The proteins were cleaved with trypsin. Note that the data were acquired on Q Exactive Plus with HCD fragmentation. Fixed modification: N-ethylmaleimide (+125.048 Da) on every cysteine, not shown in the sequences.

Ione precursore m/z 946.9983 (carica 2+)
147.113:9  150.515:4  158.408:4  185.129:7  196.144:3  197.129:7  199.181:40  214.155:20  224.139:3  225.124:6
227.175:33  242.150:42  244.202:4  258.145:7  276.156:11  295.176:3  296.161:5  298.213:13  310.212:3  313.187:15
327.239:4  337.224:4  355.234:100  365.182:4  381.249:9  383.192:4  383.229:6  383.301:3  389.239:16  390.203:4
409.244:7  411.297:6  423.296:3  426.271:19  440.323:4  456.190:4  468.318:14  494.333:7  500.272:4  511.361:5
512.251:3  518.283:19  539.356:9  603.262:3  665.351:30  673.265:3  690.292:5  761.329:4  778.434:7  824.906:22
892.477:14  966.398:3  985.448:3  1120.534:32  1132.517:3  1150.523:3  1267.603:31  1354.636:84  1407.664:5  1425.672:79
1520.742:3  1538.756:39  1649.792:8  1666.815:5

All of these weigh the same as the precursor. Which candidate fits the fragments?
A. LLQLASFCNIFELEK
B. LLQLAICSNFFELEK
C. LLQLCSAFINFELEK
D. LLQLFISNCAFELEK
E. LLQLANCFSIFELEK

A
Matching b and y ions: 17 for A, 13 for B, 12 for C, 11 for D and 14 for E.

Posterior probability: 0.99
Fragment matches:
| m/z | ion |
|---|---|
| 147.113 | y1 |
| 185.129 | internal LA |
| 199.181 | a2 |
| 214.155 | internal LQ-CO |
| 227.175 | b2 |
| 242.150 | internal LQ |
| 258.145 | y2-H2O |
| 276.156 | y2 |
| 313.187 | internal QLA |
| 327.239 | a3 |
| 337.224 | b3-H2O |
| 355.234 | b3 |
| 389.239 | y3 |
| 390.203 | internal IFE |
| 426.271 | internal LQLA |
| 440.323 | a4 |
| 456.190 | internal CNI |
| 468.318 | b4 |
| 500.272 | y4-H2O |
| 511.361 | a5 |
| 518.283 | y4 |
| 539.356 | b5 |
| 603.262 | internal FCNI |
| 665.351 | y5 |
| 778.434 | y6 |
| 824.906 | y13-H2O++ |
| 892.477 | y7 |
| 1120.534 | y8 |
| 1267.603 | y9 |
| 1354.636 | y10 |
| 1407.664 | y11-H2O |
| 1425.672 | y11 |
| 1520.742 | y12-H2O |
| 1538.756 | y12 |
| 1649.792 | y13-NH3 |
| 1666.815 | y13 |